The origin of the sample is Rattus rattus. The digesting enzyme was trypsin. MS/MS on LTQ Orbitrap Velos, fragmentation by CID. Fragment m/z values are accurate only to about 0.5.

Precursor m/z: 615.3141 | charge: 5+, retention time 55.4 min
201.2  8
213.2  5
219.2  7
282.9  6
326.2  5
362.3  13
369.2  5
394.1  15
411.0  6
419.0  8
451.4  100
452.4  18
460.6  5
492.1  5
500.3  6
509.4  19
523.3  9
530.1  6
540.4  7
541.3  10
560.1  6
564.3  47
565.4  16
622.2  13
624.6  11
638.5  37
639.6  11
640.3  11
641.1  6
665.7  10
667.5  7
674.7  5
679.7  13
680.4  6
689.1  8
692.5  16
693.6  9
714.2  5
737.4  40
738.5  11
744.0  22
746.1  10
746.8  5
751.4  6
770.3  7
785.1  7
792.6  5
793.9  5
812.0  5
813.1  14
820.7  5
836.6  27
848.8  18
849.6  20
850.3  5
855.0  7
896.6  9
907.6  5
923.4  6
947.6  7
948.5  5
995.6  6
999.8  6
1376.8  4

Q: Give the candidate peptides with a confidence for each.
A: [iTRAQ8plex]-GFEVVYM[Oxidation]TEPIDEYC[Carbamidomethyl]VQQLK[iTRAQ8plex] [99%]

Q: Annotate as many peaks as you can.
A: 282.9 is y2++; 362.3 is b1+; 411.0 is y4++; 451.4 is y1+; 452.4 is y1+ isotope; 509.4 is b2+; 540.4 is y6++; 564.3 is y2+; 565.4 is y2+ isotope; 622.2 is y7++; 624.6 is b8++; 638.5 is b3+; 639.6 is b3+ isotope; 689.1 is b9++; 692.5 is y3+; 693.6 is y3+ isotope; 737.4 is b10++ or b4+; 744.0 is y9++; 785.1 is b11-H2O++; 793.9 is b11++; 820.7 is y4+; 836.6 is b5+; 848.8 is y11++; 1376.8 is b9+

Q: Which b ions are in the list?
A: b1, b2, b3, b5, b8, b9 and b11.

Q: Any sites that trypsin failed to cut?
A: It has none.

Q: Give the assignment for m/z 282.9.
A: mz=282.9; ion=y2++; description=the last 2 residues (LK), charge 2+

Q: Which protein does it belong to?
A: Heat shock protein HSP 90-beta (Hsp90ab1, P34058, Rattus norvegicus), residues 507 to 526 (other genes whose proteins hold it: 1).